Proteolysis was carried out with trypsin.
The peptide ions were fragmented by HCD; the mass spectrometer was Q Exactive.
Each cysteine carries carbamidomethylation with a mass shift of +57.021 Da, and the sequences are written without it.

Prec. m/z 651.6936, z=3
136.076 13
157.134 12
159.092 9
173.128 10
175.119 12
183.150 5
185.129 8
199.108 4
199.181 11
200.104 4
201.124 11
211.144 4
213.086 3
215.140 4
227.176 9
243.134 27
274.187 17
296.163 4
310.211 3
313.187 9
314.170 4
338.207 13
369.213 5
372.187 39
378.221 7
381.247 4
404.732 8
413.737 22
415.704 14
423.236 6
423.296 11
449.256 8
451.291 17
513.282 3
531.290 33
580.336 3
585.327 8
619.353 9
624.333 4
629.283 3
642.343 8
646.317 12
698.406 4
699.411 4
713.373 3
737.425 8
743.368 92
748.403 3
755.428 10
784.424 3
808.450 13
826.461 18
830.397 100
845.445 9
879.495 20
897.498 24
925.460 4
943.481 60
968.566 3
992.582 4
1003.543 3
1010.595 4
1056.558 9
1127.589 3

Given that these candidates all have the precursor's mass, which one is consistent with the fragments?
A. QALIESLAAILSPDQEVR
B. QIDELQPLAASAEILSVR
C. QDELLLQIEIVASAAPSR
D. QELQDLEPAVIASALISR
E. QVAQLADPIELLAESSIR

Option A.

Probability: 0.99
Fragment assignments: 175.119 (y1), 274.187 (y2), 531.290 (y4), 646.317 (y5), 743.368 (y6), 372.187 (y6++), 830.397 (y7), 415.704 (y7++), 943.481 (y8), 1056.558 (y9), 1127.589 (y10), 585.327 (y16+++), 200.104 (b2), 313.187 (b3), 642.343 (b6), 755.428 (b7), 826.461 (b8), 897.498 (b9), 1010.595 (b10), 513.282 (y4-H2O), 629.283 (y5-NH3), 925.460 (y8-H2O), 296.163 (b3-NH3), 624.333 (b6-H2O), 737.425 (b7-H2O), 808.450 (b8-H2O), 879.495 (b9-H2O), 992.582 (b10-H2O), 157.134 (internal AL-CO), 173.128 (internal SL-CO), 185.129 (internal AL), 199.181 (internal LI-CO), 201.124 (internal SL), 213.086 (internal PD), 215.140 (internal IE-CO), 227.176 (internal LI), 243.134 (internal IE)